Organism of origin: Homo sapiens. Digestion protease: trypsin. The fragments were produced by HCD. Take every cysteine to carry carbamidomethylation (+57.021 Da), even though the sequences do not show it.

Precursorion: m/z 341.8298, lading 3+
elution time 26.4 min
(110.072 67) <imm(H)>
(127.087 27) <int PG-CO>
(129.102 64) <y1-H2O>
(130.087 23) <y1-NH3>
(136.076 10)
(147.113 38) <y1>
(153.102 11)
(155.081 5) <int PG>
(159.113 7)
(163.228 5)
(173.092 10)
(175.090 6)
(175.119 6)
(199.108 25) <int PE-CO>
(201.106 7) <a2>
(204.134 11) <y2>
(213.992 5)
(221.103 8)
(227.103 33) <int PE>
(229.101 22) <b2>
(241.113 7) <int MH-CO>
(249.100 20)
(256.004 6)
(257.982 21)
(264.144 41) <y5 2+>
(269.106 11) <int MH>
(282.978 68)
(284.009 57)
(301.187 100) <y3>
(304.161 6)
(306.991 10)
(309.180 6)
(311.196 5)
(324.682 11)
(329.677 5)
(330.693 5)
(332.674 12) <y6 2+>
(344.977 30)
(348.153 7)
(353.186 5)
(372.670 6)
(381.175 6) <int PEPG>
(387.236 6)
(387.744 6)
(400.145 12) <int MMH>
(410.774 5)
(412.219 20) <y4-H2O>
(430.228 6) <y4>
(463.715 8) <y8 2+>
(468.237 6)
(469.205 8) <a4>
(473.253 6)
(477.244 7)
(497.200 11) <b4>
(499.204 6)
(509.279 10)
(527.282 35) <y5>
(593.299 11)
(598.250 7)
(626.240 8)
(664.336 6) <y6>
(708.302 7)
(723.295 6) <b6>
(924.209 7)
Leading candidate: PMMHPEPGK [0.99]
Mods: none
Precursor mass error: -0.2 ppm
Cleavages seen: 8 of 8
From protein: F-box only protein 11 (FBXO11, Q86XK2)
Precursor neutral mass: 1022.468 Da
Order taken from the database: none